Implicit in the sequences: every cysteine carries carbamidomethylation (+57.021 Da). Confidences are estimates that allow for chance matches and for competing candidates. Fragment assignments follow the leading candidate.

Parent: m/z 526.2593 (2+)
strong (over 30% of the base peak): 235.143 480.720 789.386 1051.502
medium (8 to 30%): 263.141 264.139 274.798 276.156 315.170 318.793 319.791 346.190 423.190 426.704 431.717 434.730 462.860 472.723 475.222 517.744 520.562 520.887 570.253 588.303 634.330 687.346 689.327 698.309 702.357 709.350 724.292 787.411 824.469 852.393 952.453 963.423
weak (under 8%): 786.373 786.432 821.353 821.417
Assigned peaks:
mz,ion
235.143,a2
263.141,b2
315.170,internal SNL
346.190,y3
475.222,y4
517.744,p-NH3++
588.303,y5
689.327,b6-NH3
702.357,y6
789.386,y7
952.453,y8
Call: VYSNLEGNR
Assignment confidence: 0.99
Elemental formula: C44H70N14O16; Calculated mass: 1050.5094 Da; Mass error: -5.1 ppm; Intensity explained: 41%; Backbone bonds with an ion: 6 of 8; From protein: Terpene cyclase/mutase family member (CEY00_Acc09770, A0A2R6R406); Protein's organism: Actinidia chinensis; Precursor neutral mass: 1050.504 Da; Order taken from the database: G7-R9

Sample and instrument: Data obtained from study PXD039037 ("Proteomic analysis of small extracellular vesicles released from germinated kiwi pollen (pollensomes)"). The sample originates from Actinidia chinensis. The sample: material: extracellular vesicles from pollen; treatment: germinated pollen; medium: germination medium (10% sucrose, boric acid, calcium nitrate). The protease here was trypsin. The peptides were measured on TripleTOF 6600.